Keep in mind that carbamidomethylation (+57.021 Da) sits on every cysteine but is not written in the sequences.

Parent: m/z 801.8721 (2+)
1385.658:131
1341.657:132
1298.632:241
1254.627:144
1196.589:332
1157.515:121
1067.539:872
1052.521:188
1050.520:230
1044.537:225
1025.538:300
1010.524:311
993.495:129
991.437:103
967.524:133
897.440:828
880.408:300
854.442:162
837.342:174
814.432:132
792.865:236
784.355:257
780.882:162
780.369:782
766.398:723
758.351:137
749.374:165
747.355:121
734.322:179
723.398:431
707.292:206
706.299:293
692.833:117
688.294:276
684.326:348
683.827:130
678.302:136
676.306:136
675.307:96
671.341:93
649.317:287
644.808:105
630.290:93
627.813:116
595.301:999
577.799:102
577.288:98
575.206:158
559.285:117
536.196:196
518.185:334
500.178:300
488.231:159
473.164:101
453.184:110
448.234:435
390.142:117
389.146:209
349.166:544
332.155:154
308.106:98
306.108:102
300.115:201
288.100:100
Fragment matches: 349.166 = y3 | 448.234 = y4 | 595.301 = y5 | 766.398 = y6 | 897.440 = y7 | 1010.524 = y8 | 1067.539 = y9 | 1196.589 = y10 | 649.317 = y11²⁺ | 692.833 = y12²⁺ | 758.351 = y13²⁺ | 306.108 = b3 | 536.196 = b5 | 706.299 = b7 | 837.342 = b8 | 577.288 = y5-H2O | 749.374 = y6-NH3 | 880.408 = y7-NH3 | 993.495 = y8-NH3 | 1050.520 = y9-NH3 | 683.827 = y12-H2O²⁺ | 684.326 = y12-NH3²⁺ | 288.100 = b3-H2O | 389.146 = b4-H2O | 518.185 = b5-H2O | 575.206 = b6-H2O | 688.294 = b7-H2O | 678.302 = a7 | 792.865 = parent-H2O²⁺
Putative peptide: SMSTEGLMK[Carbamyl]FVDSK
Reliability: highly likely, 90%
Modifications: carbamylation on K9
Precursor mass error: -8.3 ppm
Intensity explained: 60%
Backbone bonds with an ion: 11 of 13
Observed mass: 1601.730 Da
Residues the ladder does not order: D12-K14

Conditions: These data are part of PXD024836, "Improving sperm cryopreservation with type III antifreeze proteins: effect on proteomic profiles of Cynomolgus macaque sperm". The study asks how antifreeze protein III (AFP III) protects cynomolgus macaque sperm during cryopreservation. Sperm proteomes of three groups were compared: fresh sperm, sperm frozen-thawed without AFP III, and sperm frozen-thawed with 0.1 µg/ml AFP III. Sample conditions: organism: Macaca fascicularis; material: sperm. enzyme=trypsin. Spectrometer: timsTOF Pro.